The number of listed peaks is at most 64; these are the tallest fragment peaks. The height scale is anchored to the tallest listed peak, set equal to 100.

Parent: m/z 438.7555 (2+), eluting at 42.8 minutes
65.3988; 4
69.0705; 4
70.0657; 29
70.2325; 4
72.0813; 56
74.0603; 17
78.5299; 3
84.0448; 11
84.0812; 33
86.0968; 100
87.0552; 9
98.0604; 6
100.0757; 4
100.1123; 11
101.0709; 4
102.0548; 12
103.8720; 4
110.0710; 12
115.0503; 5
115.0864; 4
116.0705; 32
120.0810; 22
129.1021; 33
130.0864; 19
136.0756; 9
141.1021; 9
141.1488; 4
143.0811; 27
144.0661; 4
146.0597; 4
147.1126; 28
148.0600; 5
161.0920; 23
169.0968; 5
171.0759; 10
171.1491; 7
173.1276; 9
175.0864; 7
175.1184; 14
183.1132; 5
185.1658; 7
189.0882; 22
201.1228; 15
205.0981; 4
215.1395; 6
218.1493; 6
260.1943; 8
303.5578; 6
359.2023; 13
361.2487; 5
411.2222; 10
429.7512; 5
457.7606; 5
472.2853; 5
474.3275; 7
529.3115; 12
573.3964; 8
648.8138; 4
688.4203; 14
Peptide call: STDVLTIK, 99%
Modifications: none; Molecular formula: C38H69N9O14; Calculated monoisotopic mass: 875.4964 Da; Cleavages seen: 6 of 7; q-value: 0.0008; Taxon: Bos taurus; Precursor neutral mass: 875.496 Da
Annotation:
imm V 72.08
imm T 74.06
imm K-NH3 84.08
imm L/I 86.10
y1-H2O 129.10
y1-NH3 130.09
y1 147.11
a2 161.09
b2-H2O 171.08
b2 189.09
y2 260.19
y3 361.25
parent-H2O++ 429.75
y4 474.33
y5 573.40
y6 688.42

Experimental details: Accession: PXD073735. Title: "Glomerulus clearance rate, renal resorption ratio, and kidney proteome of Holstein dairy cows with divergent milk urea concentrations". Sample species: Bos taurus. Experimental condition: strain: German Holstein; material: kidney cortex and medulla; medium: total mixed ration, 15% crude protein. Protease: trypsin. Instrument of acquisition: Q Exactive HF.